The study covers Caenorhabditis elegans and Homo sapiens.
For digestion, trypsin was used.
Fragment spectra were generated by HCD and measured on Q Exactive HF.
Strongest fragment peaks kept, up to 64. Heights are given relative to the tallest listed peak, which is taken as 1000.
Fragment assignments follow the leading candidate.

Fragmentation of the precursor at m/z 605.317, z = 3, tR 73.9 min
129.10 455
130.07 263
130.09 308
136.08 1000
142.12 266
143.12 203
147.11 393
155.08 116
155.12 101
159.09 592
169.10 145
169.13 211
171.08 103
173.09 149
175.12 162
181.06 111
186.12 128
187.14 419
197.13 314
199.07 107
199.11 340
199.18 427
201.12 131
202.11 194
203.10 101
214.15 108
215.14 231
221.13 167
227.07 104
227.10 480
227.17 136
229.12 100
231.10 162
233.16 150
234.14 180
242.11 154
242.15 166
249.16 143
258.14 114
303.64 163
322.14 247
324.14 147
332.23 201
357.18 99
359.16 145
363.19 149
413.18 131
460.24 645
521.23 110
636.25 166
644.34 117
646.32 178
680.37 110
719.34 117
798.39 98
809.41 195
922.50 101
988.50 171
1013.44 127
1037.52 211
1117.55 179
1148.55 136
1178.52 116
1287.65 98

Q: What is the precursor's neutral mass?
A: 1812.929 Da. Working: subtract the proton mass 1.00728 from the m/z, then multiply by 3.

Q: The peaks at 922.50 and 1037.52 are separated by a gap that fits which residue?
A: The separation is 115.02, consistent with aspartate (D) at residue mass 115.03.

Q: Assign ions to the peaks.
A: 136.08: immonium Y; 129.10: y1-H2O+; 187.14: a2+; 147.11: y1+; 197.13: b2-H2O+; 130.09: y1-NH3+; 322.14: internal SAY; 215.14: b2+; 1037.52: y8+; 332.23: y2+; 809.41: y6+; 1117.55: b10-NH3+; 988.50: b9-NH3+; 1148.55: y9-NH3+; 680.37: y5+; 922.50: y7+; 357.18: internal LQD

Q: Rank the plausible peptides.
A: ITSAYLQDIENAYK[+57.0215]K, fairly confident

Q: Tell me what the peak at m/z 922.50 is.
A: The peak at m/z 922.50 is assigned to y7+, which represents the last 7 residues (IENAYKK), charge 1+.

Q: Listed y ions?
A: y1, y2, y5, y6, y7 and y8.